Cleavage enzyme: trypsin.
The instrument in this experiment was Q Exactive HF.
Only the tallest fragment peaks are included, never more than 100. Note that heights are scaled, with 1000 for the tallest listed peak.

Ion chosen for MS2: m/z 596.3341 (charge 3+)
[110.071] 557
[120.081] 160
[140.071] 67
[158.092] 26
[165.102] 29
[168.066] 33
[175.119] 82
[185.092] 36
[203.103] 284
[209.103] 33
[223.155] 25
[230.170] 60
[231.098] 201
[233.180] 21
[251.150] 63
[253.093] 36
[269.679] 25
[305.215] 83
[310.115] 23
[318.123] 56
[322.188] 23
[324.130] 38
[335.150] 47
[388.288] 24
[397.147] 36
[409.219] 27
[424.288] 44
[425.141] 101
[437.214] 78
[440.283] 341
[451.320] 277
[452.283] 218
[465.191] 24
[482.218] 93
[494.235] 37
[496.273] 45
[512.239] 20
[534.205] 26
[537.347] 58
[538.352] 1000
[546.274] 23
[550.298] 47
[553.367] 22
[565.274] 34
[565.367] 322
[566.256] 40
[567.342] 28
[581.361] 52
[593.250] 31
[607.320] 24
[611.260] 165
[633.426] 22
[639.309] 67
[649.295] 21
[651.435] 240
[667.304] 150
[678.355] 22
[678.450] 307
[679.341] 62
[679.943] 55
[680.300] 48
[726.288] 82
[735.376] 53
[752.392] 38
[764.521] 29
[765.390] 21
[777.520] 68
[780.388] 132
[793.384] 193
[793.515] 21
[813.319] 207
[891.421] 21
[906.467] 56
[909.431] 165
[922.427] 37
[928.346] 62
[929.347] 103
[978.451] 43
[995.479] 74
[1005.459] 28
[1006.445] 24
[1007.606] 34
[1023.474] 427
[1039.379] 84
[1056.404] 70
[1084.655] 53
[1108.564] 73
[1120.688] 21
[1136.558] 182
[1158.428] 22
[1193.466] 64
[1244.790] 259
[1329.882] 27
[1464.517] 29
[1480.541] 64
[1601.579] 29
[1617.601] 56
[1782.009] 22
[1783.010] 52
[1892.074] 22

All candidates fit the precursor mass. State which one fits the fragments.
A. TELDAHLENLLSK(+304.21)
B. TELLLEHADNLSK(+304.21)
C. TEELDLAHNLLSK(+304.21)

Candidate A.

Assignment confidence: 0.99
Annotated peaks:
* 538.352 = y2
* 110.071 = immonium H
* 1023.474 = b9
* 203.103 = a2
* 451.320 = y1
* 651.435 = y3
* 231.098 = b2
* 1136.558 = b10
* 909.431 = b8
* 667.304 = b6
* 780.388 = b7
* 305.215 = tag ion
* 437.214 = int. LDAH
* 995.479 = a9
* 1108.564 = a10
* 639.309 = a6
* 251.150 = int. HL
* 752.392 = a7
* 324.130 = int. DAH
* 494.235 = int. HLEN
* 1007.606 = y6
* 209.103 = int. AH
* 764.521 = y4
* 1005.459 = b9-H2O
* 223.155 = int. HL-CO
* 269.679 = y2^2+
* 1006.445 = b9-NH3
* 322.188 = int. AHL
* 633.426 = y3-H2O
* 649.295 = b6-H2O
* 1120.688 = y7
* 891.421 = b8-H2O
* 512.239 = b9^2+